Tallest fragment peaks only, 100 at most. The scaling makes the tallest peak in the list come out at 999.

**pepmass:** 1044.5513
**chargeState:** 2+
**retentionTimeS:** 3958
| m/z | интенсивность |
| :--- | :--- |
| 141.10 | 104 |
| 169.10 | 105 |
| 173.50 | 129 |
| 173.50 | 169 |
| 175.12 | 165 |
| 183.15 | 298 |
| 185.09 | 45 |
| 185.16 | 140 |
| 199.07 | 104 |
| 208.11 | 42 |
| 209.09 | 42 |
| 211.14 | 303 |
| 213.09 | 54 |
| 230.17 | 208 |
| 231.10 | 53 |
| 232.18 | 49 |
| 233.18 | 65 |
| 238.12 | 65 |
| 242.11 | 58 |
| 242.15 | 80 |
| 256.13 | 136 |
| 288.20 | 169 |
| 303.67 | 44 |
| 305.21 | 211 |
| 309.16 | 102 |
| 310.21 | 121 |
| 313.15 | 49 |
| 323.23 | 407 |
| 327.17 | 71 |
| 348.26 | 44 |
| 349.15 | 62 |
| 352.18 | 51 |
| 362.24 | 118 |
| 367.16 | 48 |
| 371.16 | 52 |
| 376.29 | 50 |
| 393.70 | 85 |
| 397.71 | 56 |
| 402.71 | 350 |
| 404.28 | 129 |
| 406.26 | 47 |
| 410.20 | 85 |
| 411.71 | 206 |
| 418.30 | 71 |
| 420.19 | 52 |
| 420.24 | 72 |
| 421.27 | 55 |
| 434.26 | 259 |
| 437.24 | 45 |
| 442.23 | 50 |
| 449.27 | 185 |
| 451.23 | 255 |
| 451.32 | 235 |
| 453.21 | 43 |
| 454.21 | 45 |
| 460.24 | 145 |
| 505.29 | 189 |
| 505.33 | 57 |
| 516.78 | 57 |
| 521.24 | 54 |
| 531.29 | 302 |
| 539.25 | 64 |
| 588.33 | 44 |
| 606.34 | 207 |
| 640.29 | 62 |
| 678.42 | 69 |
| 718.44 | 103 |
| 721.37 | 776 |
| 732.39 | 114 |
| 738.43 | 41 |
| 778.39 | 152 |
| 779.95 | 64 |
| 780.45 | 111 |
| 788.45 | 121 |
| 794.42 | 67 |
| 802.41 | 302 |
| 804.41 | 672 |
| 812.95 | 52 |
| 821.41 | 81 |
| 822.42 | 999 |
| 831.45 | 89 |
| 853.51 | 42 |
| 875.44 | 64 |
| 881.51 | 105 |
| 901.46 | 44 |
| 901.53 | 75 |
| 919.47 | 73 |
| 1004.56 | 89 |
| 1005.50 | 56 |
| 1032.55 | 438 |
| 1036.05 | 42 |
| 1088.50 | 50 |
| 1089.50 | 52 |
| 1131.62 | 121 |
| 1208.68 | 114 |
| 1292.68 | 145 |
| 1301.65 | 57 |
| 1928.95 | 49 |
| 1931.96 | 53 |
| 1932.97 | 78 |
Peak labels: y7 (802.41) | y4 (531.29) | intact tag (305.21) | b2 (449.27) | y2 (288.20) | y1 (175.12) | b5 (788.45) | b1 (362.24) | b6 (901.53) | a2 (421.27) | y10 M+1 (1089.50) | y10 (1088.50)
Proposed peptides:
#1 [TMTpro]-GSPLELVNGDGVDNEIR (probable)
Modifications: a TMTpro tag on the N-terminus | Monoisotopic mass: 2087.0820 Da | Precursor mass error: +2.9 ppm | Intensity explained: 14% | Bond coverage: 9 of 16 | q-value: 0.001 | Protein match: Phosphatidylinositol 4-kinase beta (Pi4kb, O08561) | Location: 72-88 | Measured neutral mass: 2087.088 Da
Probably co-isolated: [TMTpro]-VTVNYPPYISEAK[TMTpro] (2+), giving y1 (451.32) | b2 (505.33) | b4 (718.44) | y4 (738.43) | b5 (881.51) | y8 (1208.68)

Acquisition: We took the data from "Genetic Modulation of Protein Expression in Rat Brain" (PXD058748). Sample source (organism): Rattus norvegicus. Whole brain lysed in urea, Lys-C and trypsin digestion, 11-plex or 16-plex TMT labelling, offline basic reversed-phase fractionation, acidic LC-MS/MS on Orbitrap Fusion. Experimental condition: material: whole brain. Proteins were proteolysed with trypsin. Fragmentation: HCD; instrument: Orbitrap Fusion.